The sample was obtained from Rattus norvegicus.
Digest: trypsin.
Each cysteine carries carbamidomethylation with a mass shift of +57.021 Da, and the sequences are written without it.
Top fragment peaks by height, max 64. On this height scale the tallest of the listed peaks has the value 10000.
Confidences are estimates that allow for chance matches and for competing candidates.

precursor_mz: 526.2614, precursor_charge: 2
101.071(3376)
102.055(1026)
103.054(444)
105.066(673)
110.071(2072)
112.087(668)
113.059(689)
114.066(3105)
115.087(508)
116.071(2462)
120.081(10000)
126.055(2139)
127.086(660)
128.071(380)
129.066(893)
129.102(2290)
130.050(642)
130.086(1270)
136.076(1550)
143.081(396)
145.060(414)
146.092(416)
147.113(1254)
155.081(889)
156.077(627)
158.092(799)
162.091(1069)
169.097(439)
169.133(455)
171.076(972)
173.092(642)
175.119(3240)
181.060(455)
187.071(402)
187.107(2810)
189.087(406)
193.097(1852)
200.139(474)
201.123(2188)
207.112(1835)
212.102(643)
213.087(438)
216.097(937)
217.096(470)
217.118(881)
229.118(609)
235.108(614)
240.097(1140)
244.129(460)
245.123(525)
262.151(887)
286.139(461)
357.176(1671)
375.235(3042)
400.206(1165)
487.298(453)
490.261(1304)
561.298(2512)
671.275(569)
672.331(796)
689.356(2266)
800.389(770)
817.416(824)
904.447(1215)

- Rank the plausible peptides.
  FSQQADLSR (confidence 0.99)

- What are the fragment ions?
  101.071: imm. Q, 112.087: imm. R-NH3, 120.081: imm. F, 158.092: y1-NH3, 175.119: y1, 207.112: a2, 217.096: b2-H2O, 235.108: b2, 245.123: y2-NH3, 262.151: y2, 375.235: y3, 400.206: y7-H2O(2+), 490.261: y4, 561.298: y5, 672.331: y6-NH3, 689.356: y6, 800.389: y7-NH3, 817.416: y7, 904.447: y8

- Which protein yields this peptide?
  Serine protease inhibitor 2.1 (P09005), residues 134 to 142; it is shared, with other genes numbering 5.